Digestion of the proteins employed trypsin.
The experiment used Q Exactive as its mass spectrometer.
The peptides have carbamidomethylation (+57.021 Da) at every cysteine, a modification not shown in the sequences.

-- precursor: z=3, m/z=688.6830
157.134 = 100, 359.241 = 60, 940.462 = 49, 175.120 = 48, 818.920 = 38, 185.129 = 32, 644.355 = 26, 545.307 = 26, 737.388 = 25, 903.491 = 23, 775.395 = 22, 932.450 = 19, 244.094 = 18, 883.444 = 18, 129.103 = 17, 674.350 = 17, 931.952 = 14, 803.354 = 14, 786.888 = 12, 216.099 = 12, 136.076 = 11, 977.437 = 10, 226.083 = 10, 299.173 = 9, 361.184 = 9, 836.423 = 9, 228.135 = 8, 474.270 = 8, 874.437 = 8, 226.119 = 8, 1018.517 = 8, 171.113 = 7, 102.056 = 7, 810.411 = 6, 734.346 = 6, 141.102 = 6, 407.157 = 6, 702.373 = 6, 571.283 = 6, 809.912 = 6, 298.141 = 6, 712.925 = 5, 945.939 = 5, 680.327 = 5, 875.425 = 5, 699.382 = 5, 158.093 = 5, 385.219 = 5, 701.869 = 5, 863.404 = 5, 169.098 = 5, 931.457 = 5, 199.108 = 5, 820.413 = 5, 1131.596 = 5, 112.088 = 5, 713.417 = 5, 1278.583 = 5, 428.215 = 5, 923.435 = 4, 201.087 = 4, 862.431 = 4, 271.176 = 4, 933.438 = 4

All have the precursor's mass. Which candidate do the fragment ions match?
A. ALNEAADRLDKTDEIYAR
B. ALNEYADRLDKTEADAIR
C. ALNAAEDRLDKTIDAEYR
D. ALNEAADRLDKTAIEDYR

(B)
Looking at matched b and y ions, we get 7 for A, 19 for B, 5 for C and 7 for D.

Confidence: 0.99
Fragment ions:
  102.056 immonium E
  112.088 immonium R-NH3
  136.076 immonium Y
  157.134 a2
  158.093 y1-NH3
  175.120 y1
  185.129 b2
  201.087 int. EA
  216.099 int. NE-CO
  226.083 int. NE-H2O
  228.135 int. LN
  244.094 int. NE
  271.176 a3
  299.173 b3
  359.241 y3
  385.219 int. DRL
  407.157 int. NEY
  428.215 b4
  474.270 y4
  545.307 y5
  644.355 y11++
  674.350 y6
  701.869 y12++
  702.373 y12++ 13C
  737.388 y13++
  775.395 y7
  786.888 b14-H2O++
  809.912 y14-H2O++
  810.411 y14-NH3++
  818.920 y14++
  874.437 y15-H2O++
  883.444 y15++
  903.491 y8
  931.457 y16-H2O++
  931.952 y16-NH3++
  932.450 y16-NH3++ 13C
  933.438 b8
  940.462 y16++
  1018.517 y9
  1131.596 y10